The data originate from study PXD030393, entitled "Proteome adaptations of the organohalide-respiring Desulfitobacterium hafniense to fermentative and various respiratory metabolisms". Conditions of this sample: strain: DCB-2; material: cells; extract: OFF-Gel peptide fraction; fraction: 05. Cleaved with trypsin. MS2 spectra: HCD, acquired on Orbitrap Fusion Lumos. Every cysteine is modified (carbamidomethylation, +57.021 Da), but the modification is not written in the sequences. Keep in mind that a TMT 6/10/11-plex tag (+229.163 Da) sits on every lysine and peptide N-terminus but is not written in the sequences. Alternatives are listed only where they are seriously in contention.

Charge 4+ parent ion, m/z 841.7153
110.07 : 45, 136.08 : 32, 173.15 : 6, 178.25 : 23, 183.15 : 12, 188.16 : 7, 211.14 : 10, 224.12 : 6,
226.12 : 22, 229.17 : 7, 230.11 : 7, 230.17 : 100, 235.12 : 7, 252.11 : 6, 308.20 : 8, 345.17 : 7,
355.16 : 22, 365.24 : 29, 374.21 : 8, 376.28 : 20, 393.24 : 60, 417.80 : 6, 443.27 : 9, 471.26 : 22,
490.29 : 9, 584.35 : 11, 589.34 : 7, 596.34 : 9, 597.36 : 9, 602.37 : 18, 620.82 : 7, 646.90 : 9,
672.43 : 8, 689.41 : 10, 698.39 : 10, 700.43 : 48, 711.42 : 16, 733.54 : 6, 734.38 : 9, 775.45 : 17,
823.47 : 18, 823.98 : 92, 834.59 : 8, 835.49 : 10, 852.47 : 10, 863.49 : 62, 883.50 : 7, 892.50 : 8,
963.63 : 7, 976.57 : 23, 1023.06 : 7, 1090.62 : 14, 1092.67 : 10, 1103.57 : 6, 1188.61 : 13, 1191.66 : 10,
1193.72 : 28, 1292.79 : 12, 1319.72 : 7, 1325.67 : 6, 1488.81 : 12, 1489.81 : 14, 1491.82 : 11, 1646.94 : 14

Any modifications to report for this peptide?
No modification to report.

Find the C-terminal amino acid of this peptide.
Residue: lysine (K).

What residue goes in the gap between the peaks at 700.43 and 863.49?
The gap equals 163.06 and corresponds to tyrosine (Y), which has a residue mass of 163.06.

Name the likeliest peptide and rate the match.
#1 YPPLYINTQFNHPQEVTEETKK 99%

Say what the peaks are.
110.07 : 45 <Imm-H>, 136.08 : 32 <Imm-Y>, 173.15 : 6 <?>, 178.25 : 23 <?>, 183.15 : 12 <int. PL-CO>, 188.16 : 7 <?>, 211.14 : 10 <int. PL>, 224.12 : 6 <int. NH-CO>,
226.12 : 22 <int. PQ>, 229.17 : 7 <?>, 230.11 : 7 <int. TQ>, 230.17 : 100 <cleaved tag>, 235.12 : 7 <int. HP>, 252.11 : 6 <int. NH>, 308.20 : 8 <int. PPL>, 345.17 : 7 <?>,
355.16 : 22 <int. PQE>, 365.24 : 29 <a1>, 374.21 : 8 <int. PLY>, 376.28 : 20 <y1>, 393.24 : 60 <b1>, 417.80 : 6 <y3++>, 443.27 : 9 <?>, 471.26 : 22 <int. PPLY>,
490.29 : 9 <b2>, 584.35 : 11 <int. PPLYI>, 589.34 : 7 <?>, 596.34 : 9 <?>, 597.36 : 9 <y6++>, 602.37 : 18 <?>, 620.82 : 7 <?>, 646.90 : 9 <y7++>,
672.43 : 8 <a4>, 689.41 : 10 <?>, 698.39 : 10 <int. PPLYIN>, 700.43 : 48 <b4>, 711.42 : 16 <y8++>, 733.54 : 6 <y2>, 734.38 : 9 <?>, 775.45 : 17 <y9++>,
823.47 : 18 <?>, 823.98 : 92 <y10++>, 834.59 : 8 <y3>, 835.49 : 10 <a5>, 852.47 : 10 <?>, 863.49 : 62 <b5>, 883.50 : 7 <y11-H2O++>, 892.50 : 8 <y11++>,
963.63 : 7 <y4>, 976.57 : 23 <b6>, 1023.06 : 7 <y13++>, 1090.62 : 14 <b7>, 1092.67 : 10 <y5>, 1103.57 : 6 <?>, 1188.61 : 13 <?>, 1191.66 : 10 <b8>,
1193.72 : 28 <y6>, 1292.79 : 12 <y7>, 1319.72 : 7 <b9>, 1325.67 : 6 <?>, 1488.81 : 12 <?>, 1489.81 : 14 <?>, 1491.82 : 11 <?>, 1646.94 : 14 <y10>

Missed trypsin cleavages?
n = 1; after K21.

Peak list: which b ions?
b1, b2, b4, b5, b6, b7, b8 and b9.